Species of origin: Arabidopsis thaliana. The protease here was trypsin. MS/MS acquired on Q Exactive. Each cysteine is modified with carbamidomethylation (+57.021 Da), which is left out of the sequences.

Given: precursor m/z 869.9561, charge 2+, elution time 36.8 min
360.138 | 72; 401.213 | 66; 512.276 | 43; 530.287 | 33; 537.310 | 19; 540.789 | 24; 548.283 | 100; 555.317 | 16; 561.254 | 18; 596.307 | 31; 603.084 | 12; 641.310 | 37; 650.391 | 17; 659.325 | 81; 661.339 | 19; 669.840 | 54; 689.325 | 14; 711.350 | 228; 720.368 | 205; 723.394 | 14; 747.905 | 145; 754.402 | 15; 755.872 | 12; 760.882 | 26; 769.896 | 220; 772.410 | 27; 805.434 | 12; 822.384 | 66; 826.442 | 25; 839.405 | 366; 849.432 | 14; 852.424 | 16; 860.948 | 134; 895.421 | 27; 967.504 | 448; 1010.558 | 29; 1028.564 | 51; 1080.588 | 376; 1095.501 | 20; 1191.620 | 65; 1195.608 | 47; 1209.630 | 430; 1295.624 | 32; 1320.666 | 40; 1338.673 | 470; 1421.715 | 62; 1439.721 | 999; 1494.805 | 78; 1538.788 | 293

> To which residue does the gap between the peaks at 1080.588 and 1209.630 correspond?
A gap of 129.042 fits glutamate (E), residue mass 129.043.

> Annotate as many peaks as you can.
y11 (1439.721); y7 (967.504); y9 (1209.630); y8 (1080.588); y6 (839.405); y12 (1538.788); y5 (711.350); y12++ (769.896); y11++ (720.368); b12++ (747.905); parent-H2O++ (860.948); y4 (548.283); b6 (659.325); b12 (1494.805); TEE internal (360.138); y6-NH3 (822.384); y3 (401.213); b10 (1191.620); y11-H2O (1421.715); b9 (1028.564); b5-H2O (512.276); b11-H2O (1320.666); b6-H2O (641.310); b5 (530.287); b9-H2O (1010.558); b7 (772.410); y12-H2O++ (760.882); y13++ (826.442); y8++ (540.789); b11-NH3++ (661.339); b7-H2O (754.402)

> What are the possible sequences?
SLVTEELKQYFRPE
Certainty: 0.99

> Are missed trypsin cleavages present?
Cleavage did not occur after K8; the total is 1.

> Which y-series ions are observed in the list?
y3, y4, y5, y6, y7, y8, y9, y11, y12 and y13.